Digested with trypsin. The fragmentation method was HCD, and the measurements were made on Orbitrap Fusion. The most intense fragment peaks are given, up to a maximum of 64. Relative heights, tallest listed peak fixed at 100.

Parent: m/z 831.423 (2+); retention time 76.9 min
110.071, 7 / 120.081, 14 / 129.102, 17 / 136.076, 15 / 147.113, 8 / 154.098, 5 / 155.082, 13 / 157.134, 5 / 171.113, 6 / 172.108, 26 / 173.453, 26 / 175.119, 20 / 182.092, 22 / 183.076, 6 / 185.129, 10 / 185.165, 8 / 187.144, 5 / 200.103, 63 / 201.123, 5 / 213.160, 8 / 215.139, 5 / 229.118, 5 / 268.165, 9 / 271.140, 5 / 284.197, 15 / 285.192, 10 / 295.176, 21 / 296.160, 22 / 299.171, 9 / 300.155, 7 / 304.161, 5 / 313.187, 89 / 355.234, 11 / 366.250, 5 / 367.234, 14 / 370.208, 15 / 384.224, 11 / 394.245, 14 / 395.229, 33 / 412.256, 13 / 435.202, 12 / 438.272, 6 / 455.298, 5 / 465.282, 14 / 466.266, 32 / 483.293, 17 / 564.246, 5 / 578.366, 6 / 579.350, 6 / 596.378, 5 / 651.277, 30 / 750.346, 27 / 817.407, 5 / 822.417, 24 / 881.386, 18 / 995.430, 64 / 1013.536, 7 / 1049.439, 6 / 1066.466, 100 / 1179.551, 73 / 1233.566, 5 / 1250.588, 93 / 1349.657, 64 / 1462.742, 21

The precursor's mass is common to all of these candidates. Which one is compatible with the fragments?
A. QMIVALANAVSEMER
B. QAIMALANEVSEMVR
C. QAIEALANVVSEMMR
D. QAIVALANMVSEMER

D; QAIVALANMVSEMER.

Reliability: firm, 99%
Ion assignments: 157.13 -> int(AI-CO), 171.11 -> int(VA), 172.11 -> a2, 175.12 -> y1, 182.09 -> b2-H2O, 183.08 -> b2-NH3, 185.13 -> int(AI), 185.17 -> int(IV-CO), 200.10 -> b2, 213.16 -> int(IV), 284.20 -> int(AIV), 285.19 -> a3, 295.18 -> b3-H2O, 296.16 -> b3-NH3, 299.17 -> int(LAN), 304.16 -> y2, 313.19 -> b3, 355.23 -> int(AIVA), 370.21 -> int(ALAN), 394.25 -> b4-H2O, 395.23 -> b4-NH3, 412.26 -> b4, 435.20 -> y3, 455.30 -> a5, 465.28 -> b5-H2O, 466.27 -> b5-NH3, 483.29 -> b5, 564.25 -> y4, 578.37 -> b6-H2O, 579.35 -> b6-NH3, 596.38 -> b6, 651.28 -> y5, 750.35 -> y6, 822.42 -> p-H2O(2+), 881.39 -> y7, 995.43 -> y8, 1049.44 -> y9-NH3, 1066.47 -> y9, 1179.55 -> y10, 1233.57 -> y11-NH3, 1250.59 -> y11, 1349.66 -> y12, 1462.74 -> y13